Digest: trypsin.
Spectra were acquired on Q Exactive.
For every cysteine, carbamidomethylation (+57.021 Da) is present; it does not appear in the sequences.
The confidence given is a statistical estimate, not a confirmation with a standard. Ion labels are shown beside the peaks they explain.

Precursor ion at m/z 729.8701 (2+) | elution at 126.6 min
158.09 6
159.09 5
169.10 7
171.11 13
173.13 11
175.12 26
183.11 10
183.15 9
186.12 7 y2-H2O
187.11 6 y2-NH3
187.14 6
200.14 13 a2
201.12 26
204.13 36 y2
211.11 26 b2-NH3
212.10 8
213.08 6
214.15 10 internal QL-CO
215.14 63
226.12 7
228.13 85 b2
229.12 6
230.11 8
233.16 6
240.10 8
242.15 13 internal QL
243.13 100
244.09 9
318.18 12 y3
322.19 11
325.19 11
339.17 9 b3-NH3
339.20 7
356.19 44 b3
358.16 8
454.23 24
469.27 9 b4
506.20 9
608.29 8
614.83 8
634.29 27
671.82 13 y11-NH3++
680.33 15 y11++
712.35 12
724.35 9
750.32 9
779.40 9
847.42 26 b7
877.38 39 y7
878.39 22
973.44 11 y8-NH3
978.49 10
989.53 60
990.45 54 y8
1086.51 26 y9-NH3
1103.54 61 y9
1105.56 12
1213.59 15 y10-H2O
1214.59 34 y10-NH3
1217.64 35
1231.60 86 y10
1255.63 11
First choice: VQQLLQDFFNGK and a sodium ion in place of a proton (+21.982 Da), position not fixed by the fragments [0.90]
Observed mass: 1457.726 Da